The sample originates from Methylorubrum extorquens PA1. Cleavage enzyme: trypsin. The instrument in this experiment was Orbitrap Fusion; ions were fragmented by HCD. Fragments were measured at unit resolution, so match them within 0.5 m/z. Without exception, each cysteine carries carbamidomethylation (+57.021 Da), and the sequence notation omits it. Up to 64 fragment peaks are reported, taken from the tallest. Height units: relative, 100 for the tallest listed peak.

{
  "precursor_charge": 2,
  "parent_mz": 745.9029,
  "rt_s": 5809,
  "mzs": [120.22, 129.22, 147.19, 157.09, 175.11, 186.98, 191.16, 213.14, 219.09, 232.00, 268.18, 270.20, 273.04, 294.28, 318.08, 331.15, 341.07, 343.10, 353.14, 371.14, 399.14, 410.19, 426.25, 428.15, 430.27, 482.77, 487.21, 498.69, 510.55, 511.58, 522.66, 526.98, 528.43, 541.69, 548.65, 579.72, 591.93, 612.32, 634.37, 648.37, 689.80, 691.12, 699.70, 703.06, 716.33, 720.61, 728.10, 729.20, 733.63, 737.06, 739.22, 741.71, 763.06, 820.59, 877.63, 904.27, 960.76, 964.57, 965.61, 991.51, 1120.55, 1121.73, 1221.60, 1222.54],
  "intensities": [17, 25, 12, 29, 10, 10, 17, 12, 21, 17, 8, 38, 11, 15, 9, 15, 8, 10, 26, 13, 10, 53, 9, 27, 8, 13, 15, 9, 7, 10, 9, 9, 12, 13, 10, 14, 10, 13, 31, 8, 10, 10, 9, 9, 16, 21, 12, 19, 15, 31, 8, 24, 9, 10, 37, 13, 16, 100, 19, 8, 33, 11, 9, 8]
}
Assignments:
175.11: y1 +R
232.00: y2 +G
331.15: y3 +V
430.27: y4 +V
487.21: y5 +G
634.37: y6 +F
820.59: y8 +GE
877.63: y9 +G
964.57: y10 +S
482.77: y10^2
1120.55: y12 +GV
1221.60: y13 +T
157.09: b1 +[+43.0058]-I
270.20: b2 +I
371.14: b3 +T
428.15: b4 +G
353.14: b3-H2O
410.19: b4-H2O
129.22: a1
343.10: a3
737.06: precursor-H2O^2
120.22: imm F
965.61: y10 isotope
1121.73: y12 isotope
1222.54: y13 isotope
Peptide candidates:
* [+43.0058]-IITGVSGGEFGVVGR: 85%
Mods: carbamylation on the N-terminus
Chemical formula: C65H107N19O21
Monoisotopic mass: 1489.7889 Da
Share of listed intensity explained: 57%
Cleavages seen: 13 of 14
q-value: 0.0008